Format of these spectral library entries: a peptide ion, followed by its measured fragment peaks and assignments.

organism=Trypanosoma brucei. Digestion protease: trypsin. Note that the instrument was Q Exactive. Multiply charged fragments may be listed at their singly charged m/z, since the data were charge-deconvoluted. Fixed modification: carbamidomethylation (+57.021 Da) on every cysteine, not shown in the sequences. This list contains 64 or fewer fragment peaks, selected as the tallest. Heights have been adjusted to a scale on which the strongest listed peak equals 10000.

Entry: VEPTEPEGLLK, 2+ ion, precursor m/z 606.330
m_z=101.071 | y=311
m_z=102.056 | y=999 | annotation=imm E
m_z=104.053 | y=276
m_z=110.072 | y=1829
m_z=120.081 | y=840
m_z=129.103 | y=1573 | annotation=y_1-H2O
m_z=130.087 | y=589 | annotation=y_1-NH3
m_z=136.076 | y=2063
m_z=147.113 | y=1093 | annotation=y_1
m_z=159.077 | y=443
m_z=159.092 | y=255
m_z=169.097 | y=225
m_z=171.113 | y=1068 | annotation=int GL
m_z=175.119 | y=903
m_z=181.098 | y=845 | annotation=int PT-H2O
m_z=183.114 | y=267
m_z=185.165 | y=1055
m_z=199.108 | y=1171 | annotation=int PT
m_z=199.181 | y=181
m_z=201.124 | y=3367 | annotation=a_2
m_z=213.160 | y=283
m_z=215.139 | y=197
m_z=219.113 | y=434
m_z=223.109 | y=189
m_z=229.119 | y=1816 | annotation=b_2
m_z=230.116 | y=377
m_z=231.098 | y=211 | annotation=int TE
m_z=260.197 | y=460 | annotation=y_2
m_z=265.119 | y=244
m_z=267.115 | y=379
m_z=272.173 | y=359
m_z=284.125 | y=320 | annotation=int PEG
m_z=310.139 | y=1089 | annotation=int EPT-H2O
m_z=328.150 | y=696 | annotation=int EPT
m_z=343.210 | y=191
m_z=369.214 | y=299
m_z=397.209 | y=523 | annotation=int PEGL
m_z=430.303 | y=670 | annotation=y_4
m_z=510.292 | y=469 | annotation=int PEGLL
m_z=529.289 | y=332
m_z=547.267 | y=276
m_z=582.307 | y=657
m_z=591.291 | y=317
m_z=613.337 | y=199
m_z=656.400 | y=4656 | annotation=y_6
m_z=684.325 | y=515
m_z=696.359 | y=263
m_z=702.405 | y=187
m_z=706.344 | y=203
m_z=724.351 | y=622
m_z=767.436 | y=784 | annotation=y_7-H2O
m_z=785.441 | y=1802 | annotation=y_7
m_z=819.423 | y=189
m_z=837.437 | y=471
m_z=838.455 | y=483
m_z=840.499 | y=251
m_z=886.491 | y=2852 | annotation=y_8
m_z=896.478 | y=553
m_z=905.421 | y=199
m_z=909.487 | y=443
m_z=965.530 | y=381 | annotation=y_9-H2O
m_z=983.542 | y=10000 | annotation=y_9
m_z=1001.525 | y=1055
m_z=1114.625 | y=1180
Confidence in the match: 99%

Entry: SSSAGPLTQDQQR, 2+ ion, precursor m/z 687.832
m_z=102.055 | y=2970
m_z=110.072 | y=3551
m_z=120.081 | y=4004
m_z=126.055 | y=924
m_z=129.066 | y=777
m_z=129.103 | y=6510
m_z=130.086 | y=1414
m_z=131.082 | y=3682
m_z=136.076 | y=2096
m_z=143.118 | y=724
m_z=147.113 | y=2498
m_z=155.082 | y=732
m_z=159.076 | y=1925
m_z=159.113 | y=1797
m_z=171.077 | y=1943
m_z=175.120 | y=5309 | annotation=y_1
m_z=181.061 | y=1580
m_z=187.072 | y=744
m_z=199.071 | y=2145
m_z=201.123 | y=3506
m_z=205.097 | y=1751
m_z=217.082 | y=959
m_z=229.119 | y=3058
m_z=244.093 | y=3646 | annotation=b_3-H2O
m_z=248.162 | y=2983
m_z=298.140 | y=1790
m_z=315.129 | y=811 | annotation=b_4-H2O
m_z=316.152 | y=1075
m_z=431.236 | y=1398 | annotation=y_3
m_z=432.211 | y=3304
m_z=474.268 | y=7591
m_z=511.616 | y=798
m_z=529.813 | y=1730
m_z=535.718 | y=1001
m_z=544.217 | y=3182
m_z=547.370 | y=1867
m_z=549.823 | y=1321
m_z=561.854 | y=1204
m_z=574.045 | y=835
m_z=574.255 | y=1012
m_z=584.328 | y=1005
m_z=584.961 | y=2358
m_z=592.235 | y=819
m_z=613.759 | y=1524
m_z=628.164 | y=757
m_z=633.365 | y=1152
m_z=639.501 | y=802
m_z=674.326 | y=2660 | annotation=y_5
m_z=681.341 | y=849
m_z=711.818 | y=3867
m_z=717.352 | y=1471
m_z=775.367 | y=5742 | annotation=y_6
m_z=846.404 | y=1495
m_z=885.410 | y=1672
m_z=889.458 | y=761
m_z=960.442 | y=6253
m_z=985.512 | y=10000 | annotation=y_8
m_z=1035.499 | y=3301
m_z=1042.535 | y=7279 | annotation=y_9
m_z=1113.546 | y=726 | annotation=y_10
m_z=1146.531 | y=3255
m_z=1175.557 | y=8008
m_z=1309.582 | y=9564
m_z=1583.659 | y=2274
Confidence in the match: 98%

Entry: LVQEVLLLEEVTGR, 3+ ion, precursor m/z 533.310
m_z=101.072 | y=1251 | annotation=imm Q
m_z=102.055 | y=1120 | annotation=imm E
m_z=110.072 | y=516
m_z=120.081 | y=4661
m_z=129.103 | y=682
m_z=130.065 | y=1558
m_z=130.926 | y=469
m_z=132.102 | y=1346
m_z=136.076 | y=1071
m_z=153.815 | y=474
m_z=167.056 | y=3457
m_z=175.119 | y=892 | annotation=y_1
m_z=183.150 | y=516
m_z=185.165 | y=1296 | annotation=a_2
m_z=201.124 | y=1444
m_z=205.383 | y=449
m_z=211.144 | y=476
m_z=215.140 | y=510
m_z=221.084 | y=863
m_z=225.043 | y=6421
m_z=232.140 | y=1875 | annotation=y_2
m_z=239.095 | y=10000
m_z=240.095 | y=857
m_z=243.135 | y=884
m_z=266.960 | y=477
m_z=280.166 | y=527
m_z=299.063 | y=2935
m_z=333.187 | y=3137 | annotation=y_3
m_z=426.752 | y=528
m_z=432.257 | y=3259 | annotation=y_4
m_z=470.258 | y=774 | annotation=b_4
m_z=538.721 | y=555
m_z=561.299 | y=5977 | annotation=y_5
m_z=569.327 | y=530 | annotation=b_5
m_z=644.951 | y=518
m_z=682.410 | y=1240 | annotation=b_6
m_z=690.345 | y=7065 | annotation=y_6
m_z=803.423 | y=1040 | annotation=y_7
m_z=916.504 | y=679 | annotation=y_8
m_z=993.420 | y=578
Confidence in the match: 99%

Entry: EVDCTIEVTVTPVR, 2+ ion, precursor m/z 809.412
m_z=101.071 | y=670
m_z=102.055 | y=532 | annotation=a_1
m_z=110.072 | y=1081
m_z=120.081 | y=1048
m_z=129.103 | y=1108
m_z=130.065 | y=570
m_z=130.087 | y=445
m_z=133.043 | y=656 | annotation=imm C(cam)
m_z=133.061 | y=672
m_z=136.076 | y=1869
m_z=147.113 | y=610
m_z=153.066 | y=596
m_z=159.092 | y=872
m_z=169.134 | y=447
m_z=171.076 | y=566
m_z=175.119 | y=2155 | annotation=y_1
m_z=183.113 | y=1096
m_z=199.181 | y=435
m_z=200.104 | y=421
m_z=201.124 | y=2639 | annotation=a_2
m_z=211.108 | y=1108 | annotation=b_2-H2O
m_z=215.139 | y=525 | annotation=int TI
m_z=229.118 | y=613 | annotation=b_2
m_z=268.093 | y=437
m_z=271.140 | y=309
m_z=276.065 | y=627 | annotation=int DC
m_z=286.104 | y=848
m_z=315.203 | y=705
m_z=326.136 | y=2003 | annotation=b_3-H2O
m_z=342.203 | y=979 | annotation=int IEV
m_z=344.146 | y=516 | annotation=b_3
m_z=354.214 | y=708 | annotation=y_3-NH3
m_z=359.101 | y=430 | annotation=int DCT-H2O
m_z=371.240 | y=2659 | annotation=y_3
m_z=377.113 | y=392 | annotation=int DCT
m_z=472.187 | y=497
m_z=472.288 | y=3096 | annotation=y_4
m_z=478.192 | y=1477
m_z=496.203 | y=1226
m_z=514.215 | y=359
m_z=545.045 | y=632
m_z=569.203 | y=457
m_z=571.358 | y=1361 | annotation=y_5
m_z=587.214 | y=446 | annotation=b_5-H2O
m_z=655.387 | y=325
m_z=672.404 | y=7749 | annotation=y_6
m_z=682.286 | y=586
m_z=700.302 | y=340 | annotation=b_6-H2O
m_z=715.937 | y=443
m_z=715.992 | y=313
m_z=718.305 | y=426 | annotation=b_6
m_z=733.376 | y=579
m_z=759.049 | y=933
m_z=771.473 | y=4626 | annotation=y_7
m_z=882.504 | y=496 | annotation=y_8-H2O
m_z=900.517 | y=10000 | annotation=y_8
m_z=981.533 | y=738
m_z=982.545 | y=2405
m_z=1013.603 | y=5024 | annotation=y_9
m_z=1114.651 | y=3184 | annotation=y_10
m_z=1177.652 | y=783
m_z=1274.668 | y=733 | annotation=y_11
m_z=1389.709 | y=1346 | annotation=y_12
m_z=1390.693 | y=616
Confidence in the match: 99%

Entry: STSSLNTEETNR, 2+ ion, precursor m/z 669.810
m_z=110.072 | y=1129
m_z=116.071 | y=1307
m_z=129.102 | y=1210
m_z=136.076 | y=1595
m_z=143.082 | y=1969
m_z=155.563 | y=486
m_z=161.092 | y=584 | annotation=a_2
m_z=167.056 | y=1188
m_z=171.076 | y=3501 | annotation=b_2-H2O
m_z=175.119 | y=2242 | annotation=y_1
m_z=189.087 | y=2898 | annotation=b_2
m_z=240.097 | y=671
m_z=258.109 | y=1511 | annotation=b_3-H2O
m_z=260.075 | y=510
m_z=297.655 | y=482
m_z=299.063 | y=522
m_z=327.130 | y=935
m_z=345.141 | y=1003 | annotation=b_4-H2O
m_z=355.069 | y=1471
m_z=357.068 | y=914
m_z=359.028 | y=7422
m_z=361.026 | y=6982
m_z=390.208 | y=589 | annotation=y_3
m_z=440.216 | y=665
m_z=455.503 | y=956
m_z=478.307 | y=1340
m_z=492.916 | y=1945
m_z=496.743 | y=987
m_z=502.116 | y=1997
m_z=511.356 | y=1628
m_z=511.439 | y=984
m_z=514.063 | y=1061
m_z=523.632 | y=1344
m_z=548.728 | y=2976
m_z=549.121 | y=2496
m_z=563.873 | y=3394
m_z=567.158 | y=2554
m_z=569.699 | y=3176
m_z=590.139 | y=3052
m_z=593.890 | y=5483
m_z=596.229 | y=2566
m_z=598.710 | y=2642
m_z=600.246 | y=3240
m_z=603.038 | y=5078
m_z=604.524 | y=3445
m_z=611.985 | y=4836
m_z=619.591 | y=2214
m_z=647.676 | y=1333
m_z=648.289 | y=3303 | annotation=y_5
m_z=651.633 | y=1261
m_z=659.719 | y=704
m_z=661.417 | y=753
m_z=679.025 | y=905
m_z=749.341 | y=3408 | annotation=y_6
m_z=846.354 | y=3184 | annotation=y_7-NH3
m_z=863.386 | y=10000 | annotation=y_7
m_z=880.965 | y=1255
m_z=881.131 | y=778
m_z=976.468 | y=1848 | annotation=y_8
m_z=1063.489 | y=2352 | annotation=y_9
m_z=1117.839 | y=3408
m_z=1150.526 | y=4929 | annotation=y_10
m_z=1214.994 | y=602
m_z=1252.519 | y=652
Confidence in the match: 99%